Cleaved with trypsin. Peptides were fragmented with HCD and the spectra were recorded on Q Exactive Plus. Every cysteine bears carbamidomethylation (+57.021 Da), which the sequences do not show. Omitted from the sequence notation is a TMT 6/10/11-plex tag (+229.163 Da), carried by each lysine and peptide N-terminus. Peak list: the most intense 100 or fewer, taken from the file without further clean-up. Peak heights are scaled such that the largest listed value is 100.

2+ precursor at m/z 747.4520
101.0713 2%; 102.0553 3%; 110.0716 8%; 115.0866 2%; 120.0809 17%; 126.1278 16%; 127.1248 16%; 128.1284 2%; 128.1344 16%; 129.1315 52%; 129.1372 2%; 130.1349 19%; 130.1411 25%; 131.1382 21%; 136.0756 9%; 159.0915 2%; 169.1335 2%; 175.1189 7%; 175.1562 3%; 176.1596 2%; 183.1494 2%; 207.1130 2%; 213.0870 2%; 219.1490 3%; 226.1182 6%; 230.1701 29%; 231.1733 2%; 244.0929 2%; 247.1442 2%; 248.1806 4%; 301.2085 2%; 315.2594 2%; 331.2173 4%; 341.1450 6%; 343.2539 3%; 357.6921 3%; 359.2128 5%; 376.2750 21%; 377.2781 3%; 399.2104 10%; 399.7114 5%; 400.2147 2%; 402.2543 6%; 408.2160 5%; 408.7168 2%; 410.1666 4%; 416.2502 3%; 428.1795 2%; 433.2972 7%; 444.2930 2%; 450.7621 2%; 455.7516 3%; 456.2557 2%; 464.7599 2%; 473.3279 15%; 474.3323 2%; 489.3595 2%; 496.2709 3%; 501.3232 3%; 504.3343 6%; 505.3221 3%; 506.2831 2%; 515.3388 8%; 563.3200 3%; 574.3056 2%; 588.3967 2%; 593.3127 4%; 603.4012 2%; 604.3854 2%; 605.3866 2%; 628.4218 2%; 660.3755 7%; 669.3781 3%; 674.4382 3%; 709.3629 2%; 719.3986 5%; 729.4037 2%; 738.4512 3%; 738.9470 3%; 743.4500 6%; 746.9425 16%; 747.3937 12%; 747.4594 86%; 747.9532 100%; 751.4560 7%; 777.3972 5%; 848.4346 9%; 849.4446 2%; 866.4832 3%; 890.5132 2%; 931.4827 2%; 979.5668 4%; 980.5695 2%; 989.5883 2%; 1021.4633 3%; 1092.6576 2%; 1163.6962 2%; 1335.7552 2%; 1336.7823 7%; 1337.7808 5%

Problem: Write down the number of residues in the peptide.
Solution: It contains 9 residues.

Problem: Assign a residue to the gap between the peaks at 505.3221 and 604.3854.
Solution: Gap of 99.0633 observed, consistent with residue mass 99.0684 for valine (V).

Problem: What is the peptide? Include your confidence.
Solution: TAIIDFVEK
How sure: firm, 99%

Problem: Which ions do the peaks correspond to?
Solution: 376.28 y1, 505.32 y2, 604.39 y3, 751.46 y4, 866.48 y5, 979.57 y6, 1092.66 y7, 1163.70 y8, 331.22 b1, 402.25 b2, 515.34 b3, 628.42 b4, 743.45 b5, 890.51 b6, 989.59 b7, 738.45 p-H2O++, 738.95 p-NH3++, 102.06 immonium E, 120.08 immonium F, 230.17 cleaved tag, 126.13 reporter ion, 127.12 reporter ion, 128.13 reporter ion, 128.13 reporter ion, 129.13 reporter ion, 129.14 reporter ion, 130.13 reporter ion, 130.14 reporter ion, 131.14 reporter ion, 231.17 cleaved tag M+1, 377.28 y1 M+1, 980.57 y6 M+1

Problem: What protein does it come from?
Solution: Haloacid dehalogenase-like hydrolase (DQK91_02705, A0A6P1ZM81), residues 37 to 45; the same sequence is also encoded elsewhere (other genes: 1).